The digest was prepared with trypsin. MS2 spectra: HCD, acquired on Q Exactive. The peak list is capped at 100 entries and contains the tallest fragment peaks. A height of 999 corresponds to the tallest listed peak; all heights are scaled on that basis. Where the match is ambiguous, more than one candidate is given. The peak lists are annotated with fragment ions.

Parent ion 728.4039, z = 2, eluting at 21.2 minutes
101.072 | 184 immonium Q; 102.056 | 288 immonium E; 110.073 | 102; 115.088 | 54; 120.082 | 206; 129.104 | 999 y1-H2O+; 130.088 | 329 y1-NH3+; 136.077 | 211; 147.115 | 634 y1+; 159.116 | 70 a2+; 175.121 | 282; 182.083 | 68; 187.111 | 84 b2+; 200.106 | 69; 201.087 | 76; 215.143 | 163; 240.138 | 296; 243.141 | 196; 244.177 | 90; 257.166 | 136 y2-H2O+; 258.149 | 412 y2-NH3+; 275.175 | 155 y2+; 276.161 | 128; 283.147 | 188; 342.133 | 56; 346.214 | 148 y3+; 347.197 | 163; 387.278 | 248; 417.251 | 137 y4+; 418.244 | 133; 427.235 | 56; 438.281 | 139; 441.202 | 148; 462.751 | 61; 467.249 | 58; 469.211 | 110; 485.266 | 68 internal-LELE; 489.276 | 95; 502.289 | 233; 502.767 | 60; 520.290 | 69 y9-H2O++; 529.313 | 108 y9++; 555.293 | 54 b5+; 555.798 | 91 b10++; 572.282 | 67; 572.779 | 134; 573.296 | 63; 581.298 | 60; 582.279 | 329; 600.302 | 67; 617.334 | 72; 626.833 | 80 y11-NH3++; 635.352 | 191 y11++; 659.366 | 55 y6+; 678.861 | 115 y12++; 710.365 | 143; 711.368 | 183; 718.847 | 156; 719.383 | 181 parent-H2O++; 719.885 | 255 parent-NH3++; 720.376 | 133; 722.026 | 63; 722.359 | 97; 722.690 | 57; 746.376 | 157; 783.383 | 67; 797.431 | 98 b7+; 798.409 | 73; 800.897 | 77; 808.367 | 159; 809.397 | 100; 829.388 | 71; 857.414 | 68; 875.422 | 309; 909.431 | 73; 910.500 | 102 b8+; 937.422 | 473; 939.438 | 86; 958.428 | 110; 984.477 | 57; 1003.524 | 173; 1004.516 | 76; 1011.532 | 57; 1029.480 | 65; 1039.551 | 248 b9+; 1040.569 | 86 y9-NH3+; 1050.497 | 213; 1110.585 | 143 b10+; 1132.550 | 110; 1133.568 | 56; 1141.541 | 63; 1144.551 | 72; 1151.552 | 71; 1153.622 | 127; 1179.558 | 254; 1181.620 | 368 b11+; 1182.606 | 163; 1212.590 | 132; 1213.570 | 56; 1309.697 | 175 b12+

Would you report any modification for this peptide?
Nope.

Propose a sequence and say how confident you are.
VSPDRLELEAAQK [near certain, 99%]